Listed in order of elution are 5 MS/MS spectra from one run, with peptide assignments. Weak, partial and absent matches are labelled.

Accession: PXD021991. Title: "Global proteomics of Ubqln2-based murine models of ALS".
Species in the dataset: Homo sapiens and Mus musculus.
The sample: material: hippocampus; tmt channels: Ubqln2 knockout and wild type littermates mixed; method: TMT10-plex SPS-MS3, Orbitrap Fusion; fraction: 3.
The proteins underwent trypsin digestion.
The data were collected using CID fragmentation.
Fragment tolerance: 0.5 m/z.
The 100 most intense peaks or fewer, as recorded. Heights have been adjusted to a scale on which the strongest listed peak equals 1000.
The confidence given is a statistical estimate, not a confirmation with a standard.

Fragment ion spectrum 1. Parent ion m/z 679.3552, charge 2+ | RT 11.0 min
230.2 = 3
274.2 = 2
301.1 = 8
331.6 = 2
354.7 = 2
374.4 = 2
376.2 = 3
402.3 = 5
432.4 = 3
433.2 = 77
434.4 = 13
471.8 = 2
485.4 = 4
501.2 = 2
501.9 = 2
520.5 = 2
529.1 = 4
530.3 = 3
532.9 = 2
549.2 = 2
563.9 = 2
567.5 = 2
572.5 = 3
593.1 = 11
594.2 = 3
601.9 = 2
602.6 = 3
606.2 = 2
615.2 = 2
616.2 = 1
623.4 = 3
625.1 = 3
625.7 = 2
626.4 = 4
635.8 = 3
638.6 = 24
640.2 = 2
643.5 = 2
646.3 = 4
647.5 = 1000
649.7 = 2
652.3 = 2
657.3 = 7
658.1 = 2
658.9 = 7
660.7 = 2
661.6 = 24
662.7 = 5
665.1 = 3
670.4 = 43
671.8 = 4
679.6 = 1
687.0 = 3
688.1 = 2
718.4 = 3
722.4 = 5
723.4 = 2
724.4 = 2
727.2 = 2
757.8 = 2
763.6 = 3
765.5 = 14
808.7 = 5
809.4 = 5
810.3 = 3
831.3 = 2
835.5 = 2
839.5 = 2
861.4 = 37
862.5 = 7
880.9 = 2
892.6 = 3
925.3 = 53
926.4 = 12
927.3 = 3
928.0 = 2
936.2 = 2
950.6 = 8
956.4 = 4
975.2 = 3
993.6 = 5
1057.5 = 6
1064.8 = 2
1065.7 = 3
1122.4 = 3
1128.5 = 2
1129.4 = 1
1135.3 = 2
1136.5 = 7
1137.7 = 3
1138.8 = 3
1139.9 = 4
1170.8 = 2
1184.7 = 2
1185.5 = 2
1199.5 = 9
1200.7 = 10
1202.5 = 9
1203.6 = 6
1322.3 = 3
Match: not identified

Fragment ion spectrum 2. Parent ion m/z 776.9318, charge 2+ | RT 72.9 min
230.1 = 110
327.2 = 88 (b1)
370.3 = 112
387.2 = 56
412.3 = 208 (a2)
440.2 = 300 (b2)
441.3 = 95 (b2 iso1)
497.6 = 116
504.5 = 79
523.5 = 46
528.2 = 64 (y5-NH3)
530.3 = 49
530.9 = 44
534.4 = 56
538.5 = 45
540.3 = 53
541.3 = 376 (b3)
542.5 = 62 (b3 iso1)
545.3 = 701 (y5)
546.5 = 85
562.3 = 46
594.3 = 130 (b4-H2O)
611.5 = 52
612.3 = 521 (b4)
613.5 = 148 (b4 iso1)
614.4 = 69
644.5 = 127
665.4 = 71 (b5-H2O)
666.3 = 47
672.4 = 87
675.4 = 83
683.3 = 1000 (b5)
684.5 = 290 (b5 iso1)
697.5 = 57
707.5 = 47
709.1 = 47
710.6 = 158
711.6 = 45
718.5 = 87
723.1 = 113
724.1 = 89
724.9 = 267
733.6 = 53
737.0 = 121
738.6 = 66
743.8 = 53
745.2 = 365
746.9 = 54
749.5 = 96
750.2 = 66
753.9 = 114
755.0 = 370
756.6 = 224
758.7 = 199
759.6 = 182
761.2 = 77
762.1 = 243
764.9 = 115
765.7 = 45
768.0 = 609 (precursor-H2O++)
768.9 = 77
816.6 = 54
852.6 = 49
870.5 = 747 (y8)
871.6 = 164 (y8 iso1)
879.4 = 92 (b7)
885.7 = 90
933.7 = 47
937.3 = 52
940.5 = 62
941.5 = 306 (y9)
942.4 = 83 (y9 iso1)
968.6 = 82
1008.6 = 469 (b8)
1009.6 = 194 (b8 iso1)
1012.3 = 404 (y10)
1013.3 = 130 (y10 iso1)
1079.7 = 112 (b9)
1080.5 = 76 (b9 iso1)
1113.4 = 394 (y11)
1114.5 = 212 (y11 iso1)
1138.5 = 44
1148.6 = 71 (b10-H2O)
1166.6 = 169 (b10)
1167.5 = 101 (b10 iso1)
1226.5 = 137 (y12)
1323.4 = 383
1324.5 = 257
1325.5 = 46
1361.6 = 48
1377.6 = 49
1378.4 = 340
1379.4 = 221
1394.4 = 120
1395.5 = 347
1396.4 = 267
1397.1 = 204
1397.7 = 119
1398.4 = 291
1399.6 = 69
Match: [+229.1629]-PLTAAPVEASPDR
Confidence: 99%
Modifications: a TMT 6/10/11-plex tag on the N-terminus | Bond coverage: 9 of 12 | From protein: Rab11 family-interacting protein 5 (Rab11fip5, Q8R361) | Protein positions: 521-533 | Protein's organism: Mus musculus

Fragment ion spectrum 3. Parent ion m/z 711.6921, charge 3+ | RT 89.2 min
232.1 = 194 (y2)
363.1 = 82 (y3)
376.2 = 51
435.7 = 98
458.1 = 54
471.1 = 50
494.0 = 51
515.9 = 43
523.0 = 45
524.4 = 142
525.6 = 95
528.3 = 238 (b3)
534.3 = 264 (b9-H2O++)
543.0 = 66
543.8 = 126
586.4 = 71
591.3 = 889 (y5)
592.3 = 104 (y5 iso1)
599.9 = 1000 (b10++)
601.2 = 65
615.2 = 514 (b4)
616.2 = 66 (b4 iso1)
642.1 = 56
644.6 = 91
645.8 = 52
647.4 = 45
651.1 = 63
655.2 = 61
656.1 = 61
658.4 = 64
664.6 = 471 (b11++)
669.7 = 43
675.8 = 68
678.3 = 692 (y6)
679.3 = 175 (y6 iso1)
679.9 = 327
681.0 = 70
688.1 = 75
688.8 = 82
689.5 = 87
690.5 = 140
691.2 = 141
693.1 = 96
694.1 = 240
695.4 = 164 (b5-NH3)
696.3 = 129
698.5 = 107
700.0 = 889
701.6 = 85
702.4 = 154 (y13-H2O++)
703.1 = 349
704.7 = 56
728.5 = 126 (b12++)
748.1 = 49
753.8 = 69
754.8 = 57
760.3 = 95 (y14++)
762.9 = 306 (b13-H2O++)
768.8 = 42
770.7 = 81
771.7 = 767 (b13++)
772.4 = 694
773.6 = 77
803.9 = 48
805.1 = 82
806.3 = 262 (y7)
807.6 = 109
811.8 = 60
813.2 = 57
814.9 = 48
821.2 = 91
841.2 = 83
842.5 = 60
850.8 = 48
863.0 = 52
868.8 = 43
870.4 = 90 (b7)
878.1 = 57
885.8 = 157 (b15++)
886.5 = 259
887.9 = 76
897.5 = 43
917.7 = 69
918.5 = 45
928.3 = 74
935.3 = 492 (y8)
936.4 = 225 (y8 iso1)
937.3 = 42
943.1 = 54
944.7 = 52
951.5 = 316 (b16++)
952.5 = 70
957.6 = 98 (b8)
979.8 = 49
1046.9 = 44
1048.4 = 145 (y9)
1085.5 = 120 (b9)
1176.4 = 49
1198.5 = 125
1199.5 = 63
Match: [+229.1629]-GIQSPGTSQIEQSPMMGR
Confidence: 99%
Modifications: a TMT 6/10/11-plex tag on the N-terminus | Bond coverage: 11 of 17 | From protein: Synaptopodin (Synpo, Q8CC35) | Protein positions: 476-493 | Protein's organism: Mus musculus | Peptide ends: one end was not made by the enzyme

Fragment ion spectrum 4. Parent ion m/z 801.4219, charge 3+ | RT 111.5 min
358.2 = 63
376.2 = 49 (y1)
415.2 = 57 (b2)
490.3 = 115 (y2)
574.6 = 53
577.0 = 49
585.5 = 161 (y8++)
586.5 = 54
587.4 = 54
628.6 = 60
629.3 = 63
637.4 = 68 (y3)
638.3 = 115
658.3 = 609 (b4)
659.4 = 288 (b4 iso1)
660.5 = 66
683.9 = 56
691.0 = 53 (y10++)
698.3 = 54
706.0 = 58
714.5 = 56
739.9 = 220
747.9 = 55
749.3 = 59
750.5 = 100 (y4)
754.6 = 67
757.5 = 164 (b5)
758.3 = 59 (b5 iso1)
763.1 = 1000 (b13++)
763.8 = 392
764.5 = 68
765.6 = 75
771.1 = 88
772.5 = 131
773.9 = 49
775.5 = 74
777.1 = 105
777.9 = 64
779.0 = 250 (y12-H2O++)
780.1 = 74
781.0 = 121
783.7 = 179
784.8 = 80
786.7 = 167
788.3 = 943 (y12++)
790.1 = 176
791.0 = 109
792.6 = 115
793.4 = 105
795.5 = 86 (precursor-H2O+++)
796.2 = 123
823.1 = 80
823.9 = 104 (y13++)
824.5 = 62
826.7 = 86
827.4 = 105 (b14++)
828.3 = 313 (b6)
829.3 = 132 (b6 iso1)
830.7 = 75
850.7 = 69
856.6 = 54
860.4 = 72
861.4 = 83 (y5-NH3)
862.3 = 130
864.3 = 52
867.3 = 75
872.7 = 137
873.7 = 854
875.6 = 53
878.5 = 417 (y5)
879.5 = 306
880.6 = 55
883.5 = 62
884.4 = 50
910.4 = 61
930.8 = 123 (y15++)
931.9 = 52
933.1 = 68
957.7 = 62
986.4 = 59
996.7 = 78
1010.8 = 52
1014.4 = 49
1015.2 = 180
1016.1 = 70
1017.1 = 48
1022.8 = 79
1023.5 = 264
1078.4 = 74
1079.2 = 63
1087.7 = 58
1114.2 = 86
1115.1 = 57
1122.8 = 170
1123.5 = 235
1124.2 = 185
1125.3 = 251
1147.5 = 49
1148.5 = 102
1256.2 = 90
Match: [+229.1629]-QGQDVAPPPNPGDQIFNK[+229.1629] + a sodium ion in place of a proton (+21.982 Da) (site open)
Confidence: 90%

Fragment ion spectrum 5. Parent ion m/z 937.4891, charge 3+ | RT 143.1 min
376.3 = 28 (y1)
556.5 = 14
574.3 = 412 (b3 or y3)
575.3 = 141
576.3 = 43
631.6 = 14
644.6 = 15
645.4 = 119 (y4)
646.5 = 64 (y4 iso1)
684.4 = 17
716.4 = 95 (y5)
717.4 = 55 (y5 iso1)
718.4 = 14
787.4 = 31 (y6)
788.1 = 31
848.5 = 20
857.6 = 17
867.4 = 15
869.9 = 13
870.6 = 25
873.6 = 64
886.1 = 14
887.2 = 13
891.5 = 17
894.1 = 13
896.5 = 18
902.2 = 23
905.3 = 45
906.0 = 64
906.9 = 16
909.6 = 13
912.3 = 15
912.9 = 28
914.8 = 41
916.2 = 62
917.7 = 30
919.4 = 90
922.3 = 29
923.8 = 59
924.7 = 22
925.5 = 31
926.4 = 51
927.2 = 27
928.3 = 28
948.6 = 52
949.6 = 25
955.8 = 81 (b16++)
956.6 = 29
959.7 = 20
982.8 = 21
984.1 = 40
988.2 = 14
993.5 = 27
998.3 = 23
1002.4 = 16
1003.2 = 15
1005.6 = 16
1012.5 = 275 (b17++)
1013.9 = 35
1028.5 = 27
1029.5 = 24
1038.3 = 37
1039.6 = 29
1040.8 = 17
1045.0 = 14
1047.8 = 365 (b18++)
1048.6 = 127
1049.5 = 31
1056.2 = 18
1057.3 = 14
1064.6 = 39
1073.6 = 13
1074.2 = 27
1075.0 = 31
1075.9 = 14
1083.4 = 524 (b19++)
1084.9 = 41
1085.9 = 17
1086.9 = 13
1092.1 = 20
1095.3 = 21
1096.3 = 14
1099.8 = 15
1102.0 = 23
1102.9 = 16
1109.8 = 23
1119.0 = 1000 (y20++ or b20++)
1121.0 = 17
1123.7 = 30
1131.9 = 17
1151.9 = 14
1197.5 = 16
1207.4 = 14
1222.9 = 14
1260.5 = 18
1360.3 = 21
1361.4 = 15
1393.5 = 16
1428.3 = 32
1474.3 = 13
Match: [+229.1629]-SQEGGFLSQTEEC[+57.0215]GLGLAAAPTK[+229.1629] picked at isotope +1
Confidence: 85%
Modifications: a TMT 6/10/11-plex tag on the N-terminus, carbamidomethylation on C13 and a TMT 6/10/11-plex tag on K23 | Bond coverage: 5 of 22 | From protein: Pannexin-2 (Panx2, Q6IMP4) | Protein positions: 541-563 | Protein's organism: Mus musculus